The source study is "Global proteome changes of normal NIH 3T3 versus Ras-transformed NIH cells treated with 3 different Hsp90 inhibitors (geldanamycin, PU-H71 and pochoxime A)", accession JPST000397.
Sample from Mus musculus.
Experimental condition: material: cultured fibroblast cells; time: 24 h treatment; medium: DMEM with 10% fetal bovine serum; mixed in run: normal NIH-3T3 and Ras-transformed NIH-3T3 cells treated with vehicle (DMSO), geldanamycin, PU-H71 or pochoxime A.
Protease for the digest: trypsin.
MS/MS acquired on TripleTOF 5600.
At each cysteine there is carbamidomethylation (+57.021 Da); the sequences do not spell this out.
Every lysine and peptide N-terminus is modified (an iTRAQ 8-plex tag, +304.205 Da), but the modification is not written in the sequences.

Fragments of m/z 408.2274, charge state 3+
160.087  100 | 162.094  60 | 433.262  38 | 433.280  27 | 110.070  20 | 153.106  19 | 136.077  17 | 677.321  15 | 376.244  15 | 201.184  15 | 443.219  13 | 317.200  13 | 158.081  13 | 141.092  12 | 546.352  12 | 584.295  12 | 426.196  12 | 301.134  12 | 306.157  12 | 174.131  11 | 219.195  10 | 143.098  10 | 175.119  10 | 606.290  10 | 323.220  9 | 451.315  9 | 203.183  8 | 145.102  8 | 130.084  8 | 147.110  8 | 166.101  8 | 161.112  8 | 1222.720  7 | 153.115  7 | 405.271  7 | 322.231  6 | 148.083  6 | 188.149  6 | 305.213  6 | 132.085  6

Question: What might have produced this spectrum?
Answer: AGLAYHMR (confidence 99%)

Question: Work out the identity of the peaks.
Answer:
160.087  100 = n/a | 162.094  60 = n/a | 433.262  38 = n/a | 433.280  27 = n/a | 110.070  20 = imm(H) | 153.106  19 = n/a | 136.077  17 = imm(Y) | 677.321  15 = y5 | 376.244  15 = b1 | 201.184  15 = n/a | 443.219  13 = y3 | 317.200  13 = n/a | 158.081  13 = n/a | 141.092  12 = n/a | 546.352  12 = b3 | 584.295  12 = n/a | 426.196  12 = y3-NH3 | 301.134  12 = n/a | 306.157  12 = y2 | 174.131  11 = n/a | 219.195  10 = n/a | 143.098  10 = n/a | 175.119  10 = y1 | 606.290  10 = y4 | 323.220  9 = n/a | 451.315  9 = n/a | 203.183  8 = n/a | 145.102  8 = n/a | 130.084  8 = n/a | 147.110  8 = n/a | 166.101  8 = n/a | 161.112  8 = n/a | 1222.720  7 = n/a | 153.115  7 = n/a | 405.271  7 = a2 | 322.231  6 = n/a | 148.083  6 = n/a | 188.149  6 = n/a | 305.213  6 = tag ion | 132.085  6 = n/a

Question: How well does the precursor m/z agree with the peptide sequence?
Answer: The calculated m/z equals 408.2271; accordingly, the error equals +0.7 ppm.

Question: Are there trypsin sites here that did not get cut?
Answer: No missed sites.